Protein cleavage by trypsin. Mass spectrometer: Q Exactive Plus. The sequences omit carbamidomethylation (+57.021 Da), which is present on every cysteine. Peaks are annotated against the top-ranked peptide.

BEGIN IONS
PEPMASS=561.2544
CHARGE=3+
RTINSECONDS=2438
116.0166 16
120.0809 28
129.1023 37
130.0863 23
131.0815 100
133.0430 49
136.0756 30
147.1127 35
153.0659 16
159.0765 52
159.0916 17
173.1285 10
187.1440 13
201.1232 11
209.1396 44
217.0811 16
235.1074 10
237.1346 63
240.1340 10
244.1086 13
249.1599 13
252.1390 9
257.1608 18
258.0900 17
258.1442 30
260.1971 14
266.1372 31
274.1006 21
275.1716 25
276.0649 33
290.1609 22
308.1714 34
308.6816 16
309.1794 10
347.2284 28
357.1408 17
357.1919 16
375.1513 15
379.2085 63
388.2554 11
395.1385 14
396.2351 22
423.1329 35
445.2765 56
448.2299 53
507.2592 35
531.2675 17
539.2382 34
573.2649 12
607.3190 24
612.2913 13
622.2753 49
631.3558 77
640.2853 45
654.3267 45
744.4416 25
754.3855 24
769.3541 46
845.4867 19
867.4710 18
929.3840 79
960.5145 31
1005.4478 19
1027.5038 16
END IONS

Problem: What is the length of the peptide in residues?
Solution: The peptide is 14 residues long.

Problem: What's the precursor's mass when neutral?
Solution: 1680.741 Da, calculated as (m/z − 1.00728) × 3.

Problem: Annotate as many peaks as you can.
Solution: y7+ at 929.3840; b4+ at 379.2085; b2+ at 237.1346; b6-H2O+ at 622.2753; imm C(cam) at 133.0430; y6+ at 769.3541; y5+ at 654.3267; b6+ at 640.2853; a2+ at 209.1396; y1-H2O+ at 129.1023; internal CDF at 423.1329; y4+ at 507.2592; y1+ at 147.1127; b3+ at 308.1714; b5+ at 539.2382; imm F at 120.0809; y3+ at 347.2284; y1-NH3+ at 130.0863; b3-H2O+ at 290.1609; y2+ at 260.1971; internal FCS at 395.1385; a6+ at 612.2913

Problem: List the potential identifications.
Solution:
* HVAACTLCDFCSLK, 99%
Probably mixed in: SADTLWGIQK, 2+, precursor 559.79. Ions: b2+ at 159.0765; b3+ at 274.1006; y2+ at 275.1716; b4+ at 375.1513; y3+ at 388.2554; y4+ at 445.2765; y5+ at 631.3558; y6+ at 744.4416; y7+ at 845.4867; y8+ at 960.5145